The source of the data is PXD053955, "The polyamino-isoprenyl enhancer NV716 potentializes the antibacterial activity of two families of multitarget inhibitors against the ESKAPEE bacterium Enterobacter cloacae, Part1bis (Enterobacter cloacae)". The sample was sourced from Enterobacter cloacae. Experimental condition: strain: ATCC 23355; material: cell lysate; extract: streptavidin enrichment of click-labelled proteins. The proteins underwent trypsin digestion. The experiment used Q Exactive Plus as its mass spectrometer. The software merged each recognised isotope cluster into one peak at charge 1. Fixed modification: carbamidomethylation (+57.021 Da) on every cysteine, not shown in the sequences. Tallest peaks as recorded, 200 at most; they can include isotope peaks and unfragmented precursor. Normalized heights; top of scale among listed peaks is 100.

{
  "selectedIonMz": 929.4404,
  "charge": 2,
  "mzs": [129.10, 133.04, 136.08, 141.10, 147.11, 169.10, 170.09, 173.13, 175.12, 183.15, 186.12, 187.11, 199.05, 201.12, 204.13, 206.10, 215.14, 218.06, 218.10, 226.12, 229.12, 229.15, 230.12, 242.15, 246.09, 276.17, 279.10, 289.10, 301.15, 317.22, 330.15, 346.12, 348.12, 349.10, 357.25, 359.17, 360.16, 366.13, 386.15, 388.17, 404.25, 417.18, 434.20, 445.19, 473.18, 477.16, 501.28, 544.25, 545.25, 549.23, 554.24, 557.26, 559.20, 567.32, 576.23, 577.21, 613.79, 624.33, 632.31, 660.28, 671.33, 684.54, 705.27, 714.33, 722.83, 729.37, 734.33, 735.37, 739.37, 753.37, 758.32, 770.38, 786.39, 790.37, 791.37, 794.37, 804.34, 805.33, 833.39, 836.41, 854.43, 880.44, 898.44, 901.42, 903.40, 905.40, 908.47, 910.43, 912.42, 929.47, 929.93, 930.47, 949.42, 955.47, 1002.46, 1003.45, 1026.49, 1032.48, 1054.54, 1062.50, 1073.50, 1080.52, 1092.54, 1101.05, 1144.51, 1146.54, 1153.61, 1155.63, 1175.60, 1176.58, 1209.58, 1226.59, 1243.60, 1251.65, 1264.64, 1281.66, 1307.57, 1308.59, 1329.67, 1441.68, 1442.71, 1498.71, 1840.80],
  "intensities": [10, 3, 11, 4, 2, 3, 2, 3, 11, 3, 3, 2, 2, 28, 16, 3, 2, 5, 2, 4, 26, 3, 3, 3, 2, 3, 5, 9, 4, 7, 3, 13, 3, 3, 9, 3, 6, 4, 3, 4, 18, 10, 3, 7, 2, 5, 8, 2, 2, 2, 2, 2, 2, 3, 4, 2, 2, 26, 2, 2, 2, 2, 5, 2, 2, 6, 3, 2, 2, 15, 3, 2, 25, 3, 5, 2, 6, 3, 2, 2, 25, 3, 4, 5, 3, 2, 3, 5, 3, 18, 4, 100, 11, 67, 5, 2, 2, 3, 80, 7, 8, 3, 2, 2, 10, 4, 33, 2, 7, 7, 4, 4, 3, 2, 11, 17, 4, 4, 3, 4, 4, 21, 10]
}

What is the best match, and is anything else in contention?
  DLMGCQVVTTEGYSLGK - 0.99

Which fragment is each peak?
y1 = 147.11, y2 = 204.13, y3 = 317.22, y4 = 404.25, y5 = 567.32, y6 = 624.33, y7 = 753.37, y8 = 854.43, y9 = 955.47, y10 = 1054.54, y11 = 1153.61, y12 = 1281.66, y13 = 1441.68, y14 = 1498.71, b2 = 229.12, b3 = 360.16, b4 = 417.18, b5 = 577.21, b6 = 705.27, b7 = 804.34, b8 = 903.40, y1-H2O = 129.10, y2-H2O = 186.12, y2-NH3 = 187.11, y7-H2O = 735.37, y8-H2O = 836.41, y12-NH3 = 1264.64, b5-H2O = 559.20, a2 = 201.12, GC internal = 218.06, CQ internal = 289.10, GCQ internal = 346.12, MGC internal = 349.10, CQV internal = 388.17, GCQV internal = 445.19, MGCQ internal = 477.16, immonium C(cam) = 133.04, immonium Y = 136.08, b2 isotope = 230.12, b7 isotope = 805.33, y13 isotope = 1442.71

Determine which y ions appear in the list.
y1, y2, y3, y4, y5, y6, y7, y8, y9, y10, y11, y12, y13 and y14.